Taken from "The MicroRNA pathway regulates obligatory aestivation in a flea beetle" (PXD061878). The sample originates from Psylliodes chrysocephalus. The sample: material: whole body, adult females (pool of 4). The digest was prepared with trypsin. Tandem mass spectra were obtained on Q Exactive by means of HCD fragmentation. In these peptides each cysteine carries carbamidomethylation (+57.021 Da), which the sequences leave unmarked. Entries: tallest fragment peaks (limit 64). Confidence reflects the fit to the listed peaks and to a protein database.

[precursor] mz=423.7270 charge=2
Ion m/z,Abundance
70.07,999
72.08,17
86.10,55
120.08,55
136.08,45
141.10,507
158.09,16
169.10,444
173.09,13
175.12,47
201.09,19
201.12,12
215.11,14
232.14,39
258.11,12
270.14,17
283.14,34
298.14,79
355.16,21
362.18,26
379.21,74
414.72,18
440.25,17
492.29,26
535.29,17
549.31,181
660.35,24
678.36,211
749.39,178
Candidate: PAEGLFGR
Assignment confidence: confident
Not ruled out: none
PTMs: none | Precursor mass error: -0.1 ppm | Explained intensity: 96% | Bonds covered: 7 of 7 | Neutral mass: 845.439 Da | Specificity: one end was not made by the enzyme
Marked peaks:
y1 175.12
y2 232.14
y3 379.21
y4 492.29
y5 549.31
y6 678.36
y7 749.39
b2 169.10
b3 298.14
b4 355.16
y1-NH3 158.09
y2-NH3 215.11
y3-NH3 362.18
y6-H2O 660.35
a2 141.10
a3 270.14
parent-H2O(2+) 414.72
internal AE-CO 173.09
internal AE 201.09
internal AEG 258.11
P immonium 70.07
L/I immonium 86.10
F immonium 120.08